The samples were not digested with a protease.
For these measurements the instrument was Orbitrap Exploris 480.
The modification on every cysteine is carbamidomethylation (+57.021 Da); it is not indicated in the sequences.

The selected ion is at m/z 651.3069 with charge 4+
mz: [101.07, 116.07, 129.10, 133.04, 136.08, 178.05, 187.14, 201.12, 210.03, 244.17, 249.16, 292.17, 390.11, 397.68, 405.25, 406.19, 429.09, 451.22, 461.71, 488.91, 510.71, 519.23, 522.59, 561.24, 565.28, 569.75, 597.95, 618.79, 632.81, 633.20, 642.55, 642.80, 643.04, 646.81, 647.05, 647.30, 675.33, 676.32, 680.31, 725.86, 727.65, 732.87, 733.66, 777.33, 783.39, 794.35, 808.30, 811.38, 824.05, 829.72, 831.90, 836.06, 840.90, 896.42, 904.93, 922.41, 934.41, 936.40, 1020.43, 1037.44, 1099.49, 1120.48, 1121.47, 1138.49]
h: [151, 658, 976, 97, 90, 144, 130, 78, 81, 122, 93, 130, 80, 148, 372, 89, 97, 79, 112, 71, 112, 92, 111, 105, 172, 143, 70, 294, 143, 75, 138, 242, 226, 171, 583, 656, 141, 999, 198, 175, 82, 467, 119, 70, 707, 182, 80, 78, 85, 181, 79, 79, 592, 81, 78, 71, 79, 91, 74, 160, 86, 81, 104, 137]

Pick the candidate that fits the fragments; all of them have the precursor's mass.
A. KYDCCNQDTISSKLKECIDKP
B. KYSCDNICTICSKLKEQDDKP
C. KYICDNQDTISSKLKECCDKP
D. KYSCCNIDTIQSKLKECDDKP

KYICDNQDTISSKLKECCDKP, labeled C. b and y ions matched in the spectrum: 4 for A, 4 for B, 27 for C and 4 for D.

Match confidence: 99%
Annotated peaks: 676.32 y11(2+), 783.39 y13(2+), 116.07 y1, 647.30 parent-NH3(4+) M+1, 840.90 y14(2+), 647.05 parent-NH3(4+), 732.87 y12(2+), 405.25 b3, 680.31 b5, 794.35 b6, 829.72 b20(3+), 565.28 b4, 1037.44 b8, 101.07 Imm-Q, 397.68 b6(2+), 632.81 y10(2+), 569.75 b9(2+), 1138.49 b9, 292.17 b2, 244.17 y2, 510.71 b8-NH3(2+), 461.71 b7(2+), 522.59 y13(3+), 1121.47 b9-NH3, 133.04 Imm-C(cam), 519.23 y4, 936.40 y7, 136.08 Imm-Y, 1099.49 y18(2+), 896.42 y15-NH3(2+), 1120.48 b9-H2O, 808.30 y6, 390.11 internal CDN, 831.90 y14-H2O(2+), 451.22 y11(3+), 904.93 y15(2+), 201.12 internal IS, 922.41 b7, 488.91 y12(3+), 777.33 b6-NH3